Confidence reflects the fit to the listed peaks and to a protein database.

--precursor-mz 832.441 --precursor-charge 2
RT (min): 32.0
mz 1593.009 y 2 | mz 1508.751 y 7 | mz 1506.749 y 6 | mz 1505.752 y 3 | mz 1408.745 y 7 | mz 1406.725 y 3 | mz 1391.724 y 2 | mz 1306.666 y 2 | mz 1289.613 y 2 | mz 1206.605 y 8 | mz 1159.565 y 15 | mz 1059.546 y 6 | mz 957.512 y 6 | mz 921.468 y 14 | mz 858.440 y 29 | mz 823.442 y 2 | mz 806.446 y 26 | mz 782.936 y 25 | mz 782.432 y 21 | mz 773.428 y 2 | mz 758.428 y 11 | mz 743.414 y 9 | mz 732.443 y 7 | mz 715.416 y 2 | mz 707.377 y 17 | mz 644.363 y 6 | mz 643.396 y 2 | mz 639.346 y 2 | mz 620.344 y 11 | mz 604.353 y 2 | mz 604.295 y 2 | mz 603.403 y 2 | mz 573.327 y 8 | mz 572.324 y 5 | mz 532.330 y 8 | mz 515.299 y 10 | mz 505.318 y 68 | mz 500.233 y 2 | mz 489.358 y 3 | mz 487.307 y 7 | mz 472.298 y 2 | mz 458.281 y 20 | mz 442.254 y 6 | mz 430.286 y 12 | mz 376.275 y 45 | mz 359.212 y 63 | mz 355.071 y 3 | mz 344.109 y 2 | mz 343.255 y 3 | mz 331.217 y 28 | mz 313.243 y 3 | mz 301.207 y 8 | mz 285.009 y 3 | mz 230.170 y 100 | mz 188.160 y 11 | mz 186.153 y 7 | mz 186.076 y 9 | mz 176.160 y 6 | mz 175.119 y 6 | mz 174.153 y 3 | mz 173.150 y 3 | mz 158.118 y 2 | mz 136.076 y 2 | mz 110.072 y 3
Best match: [+229.1629]-EVGK[+100.0160]DVSDEK[+229.1629] (confidence 90%)
Chemical formula: C65[13C]8H120N14[15N]2O27
Theoretical neutral mass: 1662.8718 Da
Share of listed intensity explained: 68%
Cleavages seen: 9 of 9
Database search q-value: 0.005
Protein's organism: Mus musculus
Residues whose order the peaks leave open: none
Assignments:
mz,ion
376.275,y1 +K[+229.1629]
505.318,y2 +E
620.344,y3 +D
707.377,y4 +S
806.446,y5 +V
921.468,y6 +D
1206.605,y8 +GK[+100.0160]
359.212,b1 +[+229.1629]-E
458.281,b2 +V
515.299,b3 +G
743.414,b4 +K[+100.0160]
858.440,b5 +D
957.512,b6 +V
1159.565,b8 +SD
331.217,a1
430.286,a2
487.307,a3
715.416,a4
823.442,prec-H2O^2
500.233,int(VGK[+100.0160]D)
230.170,whole tag

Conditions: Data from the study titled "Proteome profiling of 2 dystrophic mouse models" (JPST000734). The sample was taken from Mus musculus. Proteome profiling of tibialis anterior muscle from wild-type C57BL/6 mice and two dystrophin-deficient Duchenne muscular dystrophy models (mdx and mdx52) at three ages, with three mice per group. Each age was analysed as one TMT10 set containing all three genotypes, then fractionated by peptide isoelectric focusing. Cleavage enzyme: trypsin. Which instrument and fragmentation? Q Exactive and HCD.